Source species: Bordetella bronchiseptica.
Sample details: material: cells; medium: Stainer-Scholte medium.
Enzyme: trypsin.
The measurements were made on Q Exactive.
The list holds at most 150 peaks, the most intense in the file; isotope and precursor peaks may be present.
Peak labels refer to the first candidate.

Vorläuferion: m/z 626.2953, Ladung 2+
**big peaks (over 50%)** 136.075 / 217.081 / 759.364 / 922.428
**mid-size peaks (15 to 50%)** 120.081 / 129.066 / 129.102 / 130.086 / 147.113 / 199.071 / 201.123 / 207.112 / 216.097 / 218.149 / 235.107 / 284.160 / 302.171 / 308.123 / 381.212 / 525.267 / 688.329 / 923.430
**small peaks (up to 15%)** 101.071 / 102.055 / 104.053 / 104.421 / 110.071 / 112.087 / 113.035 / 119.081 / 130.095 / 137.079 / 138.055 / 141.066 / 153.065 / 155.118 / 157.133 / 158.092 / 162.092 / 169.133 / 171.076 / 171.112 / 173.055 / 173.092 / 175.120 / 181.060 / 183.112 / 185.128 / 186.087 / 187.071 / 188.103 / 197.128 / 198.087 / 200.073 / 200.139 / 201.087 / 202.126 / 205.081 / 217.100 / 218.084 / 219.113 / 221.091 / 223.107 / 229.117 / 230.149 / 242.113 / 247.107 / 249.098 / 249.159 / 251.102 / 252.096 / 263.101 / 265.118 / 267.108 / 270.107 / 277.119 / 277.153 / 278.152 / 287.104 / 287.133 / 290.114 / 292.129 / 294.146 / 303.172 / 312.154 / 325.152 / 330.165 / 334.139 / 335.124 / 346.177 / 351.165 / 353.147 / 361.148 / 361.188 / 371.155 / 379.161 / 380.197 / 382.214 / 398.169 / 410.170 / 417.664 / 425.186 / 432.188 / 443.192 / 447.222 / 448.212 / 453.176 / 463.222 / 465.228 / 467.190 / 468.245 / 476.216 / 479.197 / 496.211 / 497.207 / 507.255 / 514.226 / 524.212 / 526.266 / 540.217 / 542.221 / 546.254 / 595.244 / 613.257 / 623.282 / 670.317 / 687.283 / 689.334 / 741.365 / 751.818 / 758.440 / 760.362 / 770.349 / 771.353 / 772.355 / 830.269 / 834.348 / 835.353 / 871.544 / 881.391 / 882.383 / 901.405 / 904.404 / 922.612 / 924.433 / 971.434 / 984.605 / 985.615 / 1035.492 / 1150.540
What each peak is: y1 +K = 147.113, y2 +A = 218.149, y3 +Y = 381.212, y4 +S = 468.245, y5 +G = 525.267, y6 +Y = 688.329, y7 +A = 759.364, y8 +Y = 922.428, y10 +N[Deamidated]L = 1150.540, b2 +TN[Deamidated] = 217.081, b3 +L = 330.165, y1-18 = 129.102, y1-17 = 130.086, y2-18 = 200.139, y2-17 = 201.123, y5-18 = 507.255, y6-18 = 670.317, b2-18 = 199.071, b3-18 = 312.154, b5-18 = 546.254, a3 = 302.171, internal-YA-28 = 207.112, internal-YG = 221.091, internal-SY-28 = 223.107, internal-N[Deamidated]L = 229.117, internal-YA = 235.107, internal-LY-28 = 249.159, internal-SY = 251.102, internal-LY = 277.153, internal-YGS-18 = 290.114, internal-AYG = 292.129, internal-YGS = 308.123, internal-AYGS = 379.161, internal-YAY = 398.169, Y immonium = 136.075, Y immonium isotope = 137.079, b2-18 isotope = 200.073, y2-17 isotope = 202.126, b2 isotope = 218.084, a3 isotope = 303.172, y3 isotope = 382.214, y5 isotope = 526.266, y6 isotope = 689.334, y7 isotope = 760.362, y8 isotope = 923.430, y8 2nd isotope = 924.433
Sequence: TN[Deamidated]LYAYGSYAK
Match confidence: 95%
Also possible: -
Chemical formula: C58H82N12O19 | Calculated mass: 1250.5819 Da | Precursor mass error: -4.7 ppm | Matched intensity: 59% | Bond coverage: 10 of 10 | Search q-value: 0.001